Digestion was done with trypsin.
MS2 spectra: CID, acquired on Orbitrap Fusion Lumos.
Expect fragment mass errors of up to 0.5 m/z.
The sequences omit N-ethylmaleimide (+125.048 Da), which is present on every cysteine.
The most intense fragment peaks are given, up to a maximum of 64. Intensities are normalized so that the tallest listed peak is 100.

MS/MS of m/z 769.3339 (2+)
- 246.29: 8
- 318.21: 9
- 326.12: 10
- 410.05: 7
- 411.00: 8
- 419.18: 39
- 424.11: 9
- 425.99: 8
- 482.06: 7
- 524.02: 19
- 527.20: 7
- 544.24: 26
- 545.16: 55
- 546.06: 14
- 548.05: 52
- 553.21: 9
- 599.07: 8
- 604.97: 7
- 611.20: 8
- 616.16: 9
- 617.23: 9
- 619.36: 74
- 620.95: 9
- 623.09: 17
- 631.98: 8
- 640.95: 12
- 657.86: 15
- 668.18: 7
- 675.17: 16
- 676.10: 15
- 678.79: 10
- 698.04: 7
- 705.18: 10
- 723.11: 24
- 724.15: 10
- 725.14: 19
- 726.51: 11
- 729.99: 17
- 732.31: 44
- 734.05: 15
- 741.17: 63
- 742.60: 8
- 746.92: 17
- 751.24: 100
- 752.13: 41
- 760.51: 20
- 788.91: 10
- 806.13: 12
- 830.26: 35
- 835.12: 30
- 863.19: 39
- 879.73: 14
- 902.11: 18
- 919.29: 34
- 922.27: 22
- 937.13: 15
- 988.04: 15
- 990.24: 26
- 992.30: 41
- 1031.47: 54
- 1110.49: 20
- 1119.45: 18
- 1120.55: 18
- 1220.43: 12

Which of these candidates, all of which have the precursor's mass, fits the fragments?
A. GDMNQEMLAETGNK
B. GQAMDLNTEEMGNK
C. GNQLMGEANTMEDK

GDMNQEMLAETGNK, labeled A. b and y ions matched in the spectrum: 16 for A, 7 for B and 6 for C.

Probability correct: 99%
Peak annotations:
mz,ion
318.21,y3
419.18,y4
548.05,y5
619.36,y6
675.17,b6
732.31,y7
741.17,y13++
760.51,p-H2O++
806.13,b7
863.19,y8
919.29,b8
990.24,b9
992.30,y9
1119.45,b10
1220.43,b11